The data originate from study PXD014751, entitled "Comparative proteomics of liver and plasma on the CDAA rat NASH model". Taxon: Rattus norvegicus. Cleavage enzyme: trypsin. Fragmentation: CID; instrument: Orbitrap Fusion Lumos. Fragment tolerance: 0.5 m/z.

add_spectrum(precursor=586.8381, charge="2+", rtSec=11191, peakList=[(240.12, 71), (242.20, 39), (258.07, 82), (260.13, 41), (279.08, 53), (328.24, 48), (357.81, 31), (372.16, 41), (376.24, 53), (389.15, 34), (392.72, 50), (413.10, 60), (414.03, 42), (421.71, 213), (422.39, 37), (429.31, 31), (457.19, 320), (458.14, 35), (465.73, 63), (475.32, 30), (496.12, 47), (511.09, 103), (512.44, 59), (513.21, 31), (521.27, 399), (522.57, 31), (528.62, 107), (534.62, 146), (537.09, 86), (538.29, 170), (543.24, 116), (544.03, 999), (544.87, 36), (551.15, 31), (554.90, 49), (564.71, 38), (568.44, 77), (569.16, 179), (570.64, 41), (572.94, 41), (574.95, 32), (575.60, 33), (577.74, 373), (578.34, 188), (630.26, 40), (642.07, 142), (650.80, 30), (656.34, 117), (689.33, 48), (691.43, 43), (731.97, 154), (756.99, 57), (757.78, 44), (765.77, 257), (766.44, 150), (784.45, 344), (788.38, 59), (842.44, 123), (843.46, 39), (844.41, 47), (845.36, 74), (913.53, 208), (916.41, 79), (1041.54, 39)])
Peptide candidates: {"[+229.1629]-LAELQEQL": 0.99}
PTMs: a TMT 6/10/11-plex tag on the N-terminus; Molecular formula: C49[13C]4H90N11[15N]O17; Explained intensity: 22%; Bonds covered: 5 of 7; Precursor neutral mass: 1171.662 Da; Peptide ends: one end was not made by the enzyme
Peaks accounted for: 242.20 y2-H2O, 260.13 y2, 372.16 y3-NH3, 389.15 y3, 543.24 b3, 577.74 prec-H2O++, 630.26 y5, 656.34 b4, 766.44 b5-H2O, 784.45 b5, 913.53 b6, 1041.54 b7